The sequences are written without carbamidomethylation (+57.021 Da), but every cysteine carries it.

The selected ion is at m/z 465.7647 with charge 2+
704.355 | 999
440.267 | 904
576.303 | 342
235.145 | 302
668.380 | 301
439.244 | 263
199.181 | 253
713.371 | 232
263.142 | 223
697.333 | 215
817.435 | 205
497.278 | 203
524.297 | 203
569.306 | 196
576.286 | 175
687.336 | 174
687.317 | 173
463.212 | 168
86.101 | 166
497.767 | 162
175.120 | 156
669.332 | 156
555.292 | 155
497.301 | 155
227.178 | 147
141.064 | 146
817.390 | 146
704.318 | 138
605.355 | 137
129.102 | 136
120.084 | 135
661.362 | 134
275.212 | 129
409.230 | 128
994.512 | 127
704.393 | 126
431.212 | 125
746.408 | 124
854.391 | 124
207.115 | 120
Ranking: {"LLQLCQR": "95%", "LLQICQR": "5%"}
Molecular formula: C39H71N13O11S
Theoretical neutral mass: 929.5117 Da
Precursor error: +3.4 ppm
Share of listed intensity explained: 26%
Precursor neutral mass: 929.515 Da
What each peak is for the first candidate: y1 (175.120); a2 (199.181); b2 (227.178); y3 (463.212); y4 (576.286); y5-NH3 (687.317); y5 (704.355); y6 (817.435)

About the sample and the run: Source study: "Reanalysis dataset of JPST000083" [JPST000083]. The sample comes from Homo sapiens. Experimental condition: strain: 414C2 induced pluripotent stem cell line; material: cells. Peptides were generated by digestion with trypsin. Analysis was carried out on TripleTOF 5600.